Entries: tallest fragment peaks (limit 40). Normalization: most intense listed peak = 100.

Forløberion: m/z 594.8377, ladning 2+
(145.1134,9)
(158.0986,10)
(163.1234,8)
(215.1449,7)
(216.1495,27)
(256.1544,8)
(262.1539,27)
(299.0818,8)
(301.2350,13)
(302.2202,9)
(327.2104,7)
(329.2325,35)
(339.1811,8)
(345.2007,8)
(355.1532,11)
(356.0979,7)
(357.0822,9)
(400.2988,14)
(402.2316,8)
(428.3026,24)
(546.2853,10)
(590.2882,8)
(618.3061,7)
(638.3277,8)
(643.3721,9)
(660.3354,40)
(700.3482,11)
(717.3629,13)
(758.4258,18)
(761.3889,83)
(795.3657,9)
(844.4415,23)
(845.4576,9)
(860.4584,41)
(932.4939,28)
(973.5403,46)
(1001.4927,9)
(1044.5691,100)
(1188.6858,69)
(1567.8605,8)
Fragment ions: 216.1495 b1, 301.2350 a2, 329.2325 b2, 400.2988 a3, 428.3026 b3, 660.3354 y8, 761.3889 y9, 860.4584 y10, 973.5403 y11, 1188.6858 parent
Leading candidate: [+144.1021]-ALVTGGSGGLGR (good)
Mods: an iTRAQ 4-plex tag on the N-terminus | Chemical formula: C47[13C]3H89N16[15N]O16 | Monoisotopic mass: 1187.6744 Da | Intensity explained: 49% | Cleavages seen: 4 of 11 | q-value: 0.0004

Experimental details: organism=Acidithiobacillus ferrooxidans ATCC 53993. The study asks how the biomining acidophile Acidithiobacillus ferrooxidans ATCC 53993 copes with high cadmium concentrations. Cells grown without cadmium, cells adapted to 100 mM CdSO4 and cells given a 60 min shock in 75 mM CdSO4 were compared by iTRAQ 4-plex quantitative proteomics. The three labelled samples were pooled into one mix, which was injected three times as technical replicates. Sample conditions: strain: ATCC 53993; material: cells; itraq mix: control (114), adapted to 100 mM CdSO4 (115), 60 min shock in 75 mM CdSO4 (116). Proteolytic enzyme: trypsin. The data come from TripleTOF 5600.